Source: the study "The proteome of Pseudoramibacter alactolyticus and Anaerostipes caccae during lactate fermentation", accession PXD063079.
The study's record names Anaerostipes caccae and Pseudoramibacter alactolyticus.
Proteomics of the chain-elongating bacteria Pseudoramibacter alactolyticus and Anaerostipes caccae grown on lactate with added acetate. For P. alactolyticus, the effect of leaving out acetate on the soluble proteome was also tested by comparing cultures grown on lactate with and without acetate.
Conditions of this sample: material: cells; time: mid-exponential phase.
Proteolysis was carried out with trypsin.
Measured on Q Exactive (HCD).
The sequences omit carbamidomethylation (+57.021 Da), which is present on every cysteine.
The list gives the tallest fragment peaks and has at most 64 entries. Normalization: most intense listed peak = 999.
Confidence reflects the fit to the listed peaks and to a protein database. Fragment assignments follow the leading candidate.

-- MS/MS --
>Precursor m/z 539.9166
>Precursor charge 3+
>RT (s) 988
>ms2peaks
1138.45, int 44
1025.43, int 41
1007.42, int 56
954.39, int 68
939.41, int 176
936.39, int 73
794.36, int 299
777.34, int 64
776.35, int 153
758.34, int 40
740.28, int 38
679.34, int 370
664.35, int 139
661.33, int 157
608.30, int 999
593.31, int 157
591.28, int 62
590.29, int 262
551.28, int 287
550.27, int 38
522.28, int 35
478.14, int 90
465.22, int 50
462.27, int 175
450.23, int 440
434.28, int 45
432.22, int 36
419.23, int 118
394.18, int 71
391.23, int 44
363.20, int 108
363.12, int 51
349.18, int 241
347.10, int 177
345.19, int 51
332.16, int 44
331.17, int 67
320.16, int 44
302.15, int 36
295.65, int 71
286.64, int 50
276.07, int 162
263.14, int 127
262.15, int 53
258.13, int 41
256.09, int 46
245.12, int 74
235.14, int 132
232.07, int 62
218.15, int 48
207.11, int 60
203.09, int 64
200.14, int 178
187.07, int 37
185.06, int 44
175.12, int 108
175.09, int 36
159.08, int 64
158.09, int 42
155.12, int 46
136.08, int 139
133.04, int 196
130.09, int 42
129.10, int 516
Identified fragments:
133.04	Imm-C(cam)
136.08	Imm-Y
158.09	y1-NH3
159.08	GT internal
175.09	MA-CO internal
175.12	y1
187.07	DA internal
200.14	b2
203.09	MA internal
232.07	AC internal
235.14	YV-CO internal
245.12	y2-NH3
262.15	y2
263.14	YV internal
276.07	CD internal
295.65	y6-H2O(2+)
302.15	VMA internal
331.17	y3-H2O
332.16	y3-NH3
345.19	b3-H2O
347.10	ACD internal
349.18	y3
363.12	MAC internal
363.20	b3
391.23	KYV internal
394.18	YVM internal
432.22	y4-H2O
434.28	a4
450.23	y4
462.27	b4
465.22	YVMA internal
478.14	MACD internal
522.28	KYVM internal
551.28	y5
590.29	y6-H2O
593.31	b5
608.30	y6
661.33	y7-H2O
664.35	b6
679.34	y7
776.35	y8-H2O
777.34	y8-NH3
794.36	y8
936.39	y9-H2O
939.41	b8
954.39	y9
1007.42	y10-H2O
1025.43	y10
1138.45	y11-H2O
What it could be:
* AKYVMACDAGTTSSR	very strong, 99%
Mods: only the fixed ones
Formula: C65H108N20O24S2
Precursor error: -0.4 ppm
Backbone bonds with an ion: 13 of 14
Organism: Pseudoramibacter alactolyticus
Neutral mass: 1616.728 Da
Residues the ladder does not order: A1-K2